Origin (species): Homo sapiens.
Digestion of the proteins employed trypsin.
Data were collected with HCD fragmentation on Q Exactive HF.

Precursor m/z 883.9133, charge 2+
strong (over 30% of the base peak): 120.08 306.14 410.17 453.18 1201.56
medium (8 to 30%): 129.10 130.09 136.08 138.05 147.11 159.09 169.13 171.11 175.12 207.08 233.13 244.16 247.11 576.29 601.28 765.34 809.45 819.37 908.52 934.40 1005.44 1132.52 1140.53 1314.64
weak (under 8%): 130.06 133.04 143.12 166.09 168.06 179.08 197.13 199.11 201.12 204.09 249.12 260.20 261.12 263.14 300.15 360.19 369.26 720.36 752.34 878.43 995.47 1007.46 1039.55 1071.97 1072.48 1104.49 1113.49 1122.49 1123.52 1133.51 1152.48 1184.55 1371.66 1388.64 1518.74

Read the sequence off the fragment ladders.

The precursor m/z of 883.9133 at charge 2+ translates to a neutral mass of 1765.812 Da.

Beginning at water plus a proton (19.018), read the y ions from the C-terminus:
y1 175.12: +156.10 = R
y? 576.29: +401.17 = a stretch of undetermined residues
y? 819.37: +243.08 = a gap consistent with D + Q, or E + N
y? 934.40: +115.03 = D
y? 1005.44: +71.04 = A
y? 1104.49: +99.05 = V
y? 1201.56: +97.07 = P
y? 1314.64: +113.08 = L/I
From the final y ion to the whole peptide (MH+): 452.18 = a stretch of undetermined residues

b ions, from the N-terminus, starting at a proton (1.007):
b1 207.08: +206.07 = Y with the terminal +43.01
b2 306.14: +99.06 = V
b3 453.18: +147.04 = M(+15.99)

Combined: (+43.01)-YVM(+15.99)LPVAD(243.08 Da)(401.17 Da)R. These steps give only the mass of each gap. L stands for leucine or isoleucine, which have the same mass.

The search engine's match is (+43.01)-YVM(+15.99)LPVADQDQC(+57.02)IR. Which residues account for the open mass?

243.08 Da is QD, whose residues add up to 243.086.
401.17 Da is QC(+57.02)I, whose residues add up to 401.173.
The whole peptide comes to 1765.813 Da, against 1765.812 measured.

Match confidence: fairly confident
Matched peaks: 133.04 [imm. C(cam)] | 136.08 [imm. Y] | 143.12 [internal VA-CO] | 169.13 [internal PV-CO] | 171.11 [internal VA] | 175.12 [y1] | 179.08 [a1] | 197.13 [internal PV] | 207.08 [b1] | 233.13 [internal M(+15.99)L-CO] | 247.11 [internal VM(+15.99)] | 261.12 [internal M(+15.99)L] | 306.14 [b2] | 360.19 [internal VM(+15.99)L] | 453.18 [b3] | 576.29 [y4] | 601.28 [y10^2+] | 819.37 [y6] | 934.40 [y7] | 1005.44 [y8] | 1104.49 [y9] | 1201.56 [y10] | 1314.64 [y11]